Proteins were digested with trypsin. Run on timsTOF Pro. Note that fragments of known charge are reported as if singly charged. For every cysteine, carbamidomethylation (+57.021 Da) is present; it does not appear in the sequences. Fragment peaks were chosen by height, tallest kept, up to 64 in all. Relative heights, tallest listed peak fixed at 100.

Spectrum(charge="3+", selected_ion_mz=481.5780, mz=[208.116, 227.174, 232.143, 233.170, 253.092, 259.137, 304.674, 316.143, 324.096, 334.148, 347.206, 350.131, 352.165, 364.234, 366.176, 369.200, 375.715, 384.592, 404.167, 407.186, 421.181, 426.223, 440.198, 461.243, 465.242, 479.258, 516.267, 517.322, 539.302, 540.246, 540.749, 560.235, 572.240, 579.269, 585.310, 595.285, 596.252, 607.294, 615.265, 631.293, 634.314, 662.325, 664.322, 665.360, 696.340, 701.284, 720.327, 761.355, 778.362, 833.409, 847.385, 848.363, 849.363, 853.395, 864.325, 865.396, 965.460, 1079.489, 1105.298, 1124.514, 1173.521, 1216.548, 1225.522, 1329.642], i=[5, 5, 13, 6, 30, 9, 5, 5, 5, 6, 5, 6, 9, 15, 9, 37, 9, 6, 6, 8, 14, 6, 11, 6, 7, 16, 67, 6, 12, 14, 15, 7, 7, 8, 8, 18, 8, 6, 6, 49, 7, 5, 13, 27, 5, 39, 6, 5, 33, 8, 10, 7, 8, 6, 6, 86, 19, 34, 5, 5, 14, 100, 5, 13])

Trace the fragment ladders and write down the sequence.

The uncharged mass of the precursor at m/z 481.5780 (3+) is 1441.712 Da.

In the y series, reading runs from the C-terminus and begins at water plus a proton (19.018):
y2 232.143: +213.125 = a gap that may be G + R, or N + V (this step gives no order)
y3 369.200: +137.057 = H
y4 516.267: +147.067 = F
y5 631.293: +115.026 = D
y6 778.362: +147.069 = F
y7 865.396: +87.034 = S
y9 1079.489: +214.093 = a gap that may be D + V (this step gives no order)
y10 1216.548: +137.059 = H
y11 1329.642: +113.094 = L/I
Interval from the last y ion to the full peptide (MH+): 113.08 = L/I

b series, N-terminal end first, starting from the mass of a proton (1.007):
b2 227.174: +226.167 = a gap consistent with L/I + L/I
b3 364.234: +137.060 = H
b4 479.258: +115.024 = D
b6 665.360: +186.102 = a gap that may be S + V (this step gives no order)

Joining the ladders at b 479.258 and y 865.396: 99.07 = V

What the steps support is LLHDVSFDFH<213.125>; they leave the rest open. Any L could be I.

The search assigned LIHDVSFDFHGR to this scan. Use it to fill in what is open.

213.125 = GR (calculated 213.123)
Total: 1441.710 Da calculated, 1441.712 Da from the precursor.

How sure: confident, 99%
Fragment ions:
227.174	b(2)
232.143	y(2)
253.092	int(HD)
364.234	b(3)
366.176	int(IHD)
369.200	y(3)
465.242	int(IHDV)
479.258	b(4)
516.267	y(4)
540.246	y(9)^2+
540.749	y(9)^2+ M+1
631.293	y(5)
665.360	b(6)
778.362	y(6)
847.385	y(7)-H2O
848.363	y(7)-NH3
849.363	y(7)-NH3 M+1
865.396	y(7)
1079.489	y(9)
1216.548	y(10)
1329.642	y(11)